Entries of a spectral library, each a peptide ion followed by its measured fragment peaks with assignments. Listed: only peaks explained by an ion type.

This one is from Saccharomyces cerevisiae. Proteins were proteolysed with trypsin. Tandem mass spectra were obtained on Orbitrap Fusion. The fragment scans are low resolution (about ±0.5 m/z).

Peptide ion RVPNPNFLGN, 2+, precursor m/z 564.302
173.1 43 y2-NH3
190.1 117 y2
228.2 59 a2
256.1 107 b2
303.2 144 y3
450.1 320 y4 or b4-NH3
467.3 422 b4
555.0 999 precursor-H2O 2+
661.3 261 y6
662.3 70 y6 isotope
678.4 98 b6
825.5 354 b7
826.5 80 b7 isotope
855.4 42 y8-NH3
872.5 204 y8
873.6 56 y8 isotope
938.6 353 b8
939.5 158 b8 isotope
995.6 237 b9
996.6 100 b9 isotope
Est. probability: 0.99